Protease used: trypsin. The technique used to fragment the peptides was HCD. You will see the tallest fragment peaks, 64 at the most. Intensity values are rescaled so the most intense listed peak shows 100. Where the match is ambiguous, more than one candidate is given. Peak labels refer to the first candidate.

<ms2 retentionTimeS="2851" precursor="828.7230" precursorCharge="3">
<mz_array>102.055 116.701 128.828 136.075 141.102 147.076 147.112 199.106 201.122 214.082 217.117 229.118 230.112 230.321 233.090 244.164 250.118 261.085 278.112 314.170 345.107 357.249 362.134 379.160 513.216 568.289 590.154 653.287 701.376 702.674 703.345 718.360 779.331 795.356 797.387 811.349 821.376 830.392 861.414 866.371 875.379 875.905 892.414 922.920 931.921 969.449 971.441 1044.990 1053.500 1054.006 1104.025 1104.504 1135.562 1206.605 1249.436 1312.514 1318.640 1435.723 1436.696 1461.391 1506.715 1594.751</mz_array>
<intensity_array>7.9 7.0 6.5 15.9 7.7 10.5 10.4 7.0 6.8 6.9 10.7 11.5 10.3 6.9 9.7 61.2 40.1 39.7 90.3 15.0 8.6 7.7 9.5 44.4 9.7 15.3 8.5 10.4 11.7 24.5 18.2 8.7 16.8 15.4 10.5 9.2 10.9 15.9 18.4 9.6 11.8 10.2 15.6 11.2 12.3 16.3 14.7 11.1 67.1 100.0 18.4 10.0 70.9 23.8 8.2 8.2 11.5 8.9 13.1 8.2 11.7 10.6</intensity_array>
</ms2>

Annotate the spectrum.
147.112 [y1 +K], 244.164 [y2 +P], 357.249 [y3 +I], 701.376 [y6 +TQD], 1135.562 [y10], 568.289 [y10++], 1206.605 [y11 +A], 1435.723 [y13 +TQ], 718.360 [y13++], 797.387 [y15++ +SA], 861.414 [y17++ +GA], 969.449 [y19++ +SE], 1053.500 [y21++ +PA], 702.674 [y21+++], 1104.025 [y22++ +T], 278.112 [b2 +NY], 379.160 [b3 +T], 1044.990 [y21-NH3++], 261.085 [b2-NH3], 362.134 [b3-NH3], 250.118 [a2], 199.106 [int. TP], 201.122 [int. DI-CO], 229.118 [int. DI], 230.112 [int. TQ], 102.055 [imm. E], 136.075 [imm. Y], 1054.006 [y21++ isotope]

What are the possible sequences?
{"NYTPASEGASATQAPAEHTQDIPK": "firm, 99%"}